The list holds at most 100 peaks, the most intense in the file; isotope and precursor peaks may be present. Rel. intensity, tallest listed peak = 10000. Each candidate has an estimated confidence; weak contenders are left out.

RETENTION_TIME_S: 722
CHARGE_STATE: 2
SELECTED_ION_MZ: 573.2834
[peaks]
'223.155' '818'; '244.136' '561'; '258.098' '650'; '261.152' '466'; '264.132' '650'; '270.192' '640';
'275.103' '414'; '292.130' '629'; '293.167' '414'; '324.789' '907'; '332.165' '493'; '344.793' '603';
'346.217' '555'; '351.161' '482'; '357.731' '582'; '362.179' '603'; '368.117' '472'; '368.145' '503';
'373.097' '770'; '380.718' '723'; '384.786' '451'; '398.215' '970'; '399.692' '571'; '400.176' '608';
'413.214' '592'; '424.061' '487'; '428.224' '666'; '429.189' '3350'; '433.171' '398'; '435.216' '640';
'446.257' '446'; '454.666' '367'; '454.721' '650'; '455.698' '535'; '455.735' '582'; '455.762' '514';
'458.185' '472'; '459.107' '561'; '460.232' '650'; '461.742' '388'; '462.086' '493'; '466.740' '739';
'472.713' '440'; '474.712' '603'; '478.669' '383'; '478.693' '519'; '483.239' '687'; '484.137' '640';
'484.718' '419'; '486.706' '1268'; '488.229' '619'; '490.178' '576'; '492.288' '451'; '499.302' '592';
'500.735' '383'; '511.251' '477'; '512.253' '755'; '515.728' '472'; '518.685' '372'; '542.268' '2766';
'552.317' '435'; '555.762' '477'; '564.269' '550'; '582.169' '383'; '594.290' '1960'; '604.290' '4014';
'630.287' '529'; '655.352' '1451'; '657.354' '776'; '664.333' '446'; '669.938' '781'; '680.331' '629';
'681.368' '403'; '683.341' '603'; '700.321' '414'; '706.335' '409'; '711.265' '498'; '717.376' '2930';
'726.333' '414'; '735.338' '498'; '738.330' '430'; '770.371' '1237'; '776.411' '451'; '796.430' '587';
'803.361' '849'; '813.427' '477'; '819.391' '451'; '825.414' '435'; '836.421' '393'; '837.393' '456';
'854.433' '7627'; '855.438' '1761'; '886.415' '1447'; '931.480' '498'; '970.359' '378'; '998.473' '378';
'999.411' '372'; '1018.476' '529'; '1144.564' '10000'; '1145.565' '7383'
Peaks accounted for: y2 +NK at 261.152; y5 +LDD at 604.290; y6 +L at 717.376; y7 +H at 854.433; b2 +YQ at 292.130; b3 +H at 429.189; b4 +L at 542.268; b5 +L at 655.352; b6 +D at 770.371; y7-H2O at 836.421; y7-NH3 at 837.393; y8-NH3 2+ at 483.239; b2-NH3 at 275.103; a2 at 264.132; prec-H2O 2+ at 564.269; internal-LDDN at 458.185; internal-QHLL at 492.288; y7 iso1 at 855.438
Best hit: YQHLLDDNK (99%)
Modified residues: none
Chemical formula: C50H76N14O17
Precursor mass error: +0.8 ppm
Intensity explained: 32%
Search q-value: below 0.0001

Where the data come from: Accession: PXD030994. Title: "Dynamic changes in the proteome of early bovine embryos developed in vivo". The sample was prepared from Bos taurus. Digestion: trypsin. The instrument was timsTOF Pro.